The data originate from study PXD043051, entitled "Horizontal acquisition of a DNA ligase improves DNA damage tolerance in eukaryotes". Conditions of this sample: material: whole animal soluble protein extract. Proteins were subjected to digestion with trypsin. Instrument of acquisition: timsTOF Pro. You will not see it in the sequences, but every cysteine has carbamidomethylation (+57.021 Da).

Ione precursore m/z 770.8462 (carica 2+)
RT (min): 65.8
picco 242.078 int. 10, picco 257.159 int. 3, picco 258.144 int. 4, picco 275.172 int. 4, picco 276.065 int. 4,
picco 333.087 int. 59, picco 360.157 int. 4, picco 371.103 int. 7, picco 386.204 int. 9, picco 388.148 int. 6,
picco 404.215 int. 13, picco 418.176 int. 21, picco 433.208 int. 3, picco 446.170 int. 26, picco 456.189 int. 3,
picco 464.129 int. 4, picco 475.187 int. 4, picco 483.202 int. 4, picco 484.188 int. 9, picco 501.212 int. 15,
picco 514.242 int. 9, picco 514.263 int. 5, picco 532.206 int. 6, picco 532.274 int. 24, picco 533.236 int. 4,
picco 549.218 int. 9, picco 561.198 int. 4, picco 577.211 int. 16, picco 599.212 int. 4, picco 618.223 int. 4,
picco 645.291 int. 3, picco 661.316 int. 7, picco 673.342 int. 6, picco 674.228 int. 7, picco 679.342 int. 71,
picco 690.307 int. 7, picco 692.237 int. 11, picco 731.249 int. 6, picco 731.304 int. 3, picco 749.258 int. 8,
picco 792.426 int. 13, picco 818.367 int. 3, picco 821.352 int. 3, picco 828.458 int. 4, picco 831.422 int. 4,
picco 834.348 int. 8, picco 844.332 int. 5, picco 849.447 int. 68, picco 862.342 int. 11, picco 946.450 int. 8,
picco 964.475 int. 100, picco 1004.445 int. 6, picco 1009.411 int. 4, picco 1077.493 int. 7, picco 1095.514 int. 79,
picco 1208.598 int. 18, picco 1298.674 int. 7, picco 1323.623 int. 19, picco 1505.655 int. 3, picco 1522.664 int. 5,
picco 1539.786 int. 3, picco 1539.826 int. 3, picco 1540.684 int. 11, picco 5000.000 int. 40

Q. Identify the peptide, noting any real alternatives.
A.
1. GCDLMDGIFQEQK, 0.99

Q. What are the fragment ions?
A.
m/z 257.159: y2-H2O+
m/z 258.144: y2-NH3+
m/z 275.172: y2+
m/z 276.065: int(CD)
m/z 333.087: b3+
m/z 360.157: int(DLM)
m/z 386.204: y3-H2O+
m/z 404.215: y3+
m/z 418.176: a4+
m/z 433.208: int(DGIF)
m/z 446.170: b4+
m/z 475.187: int(DLMD)
m/z 514.263: y4-H2O+
m/z 532.274: y4+
m/z 533.236: int(FQEQ)
m/z 549.218: a5+
m/z 577.211: b5+
m/z 674.228: b6-H2O+
m/z 679.342: y5+
m/z 692.237: b6+
m/z 731.249: b7-H2O+
m/z 749.258: b7+
m/z 792.426: y6+
m/z 834.348: a8+
m/z 844.332: b8-H2O+
m/z 849.447: y7+
m/z 862.342: b8+
m/z 964.475: y8+
m/z 1009.411: b9+
m/z 1095.514: y9+
m/z 1208.598: y10+
m/z 1323.623: y11+
m/z 1540.684: precursor+

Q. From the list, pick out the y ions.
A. y2, y3, y4, y5, y6, y7, y8, y9, y10 and y11.

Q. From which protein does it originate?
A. Succinate dehydrogenase [ubiquinone] flavoprotein subunit, mitochondrial (EDS130_LOCUS12588, A0A814DMV3, Adineta ricciae), residues 534 to 546.

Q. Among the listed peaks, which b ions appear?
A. b3, b4, b5, b6, b7, b8 and b9.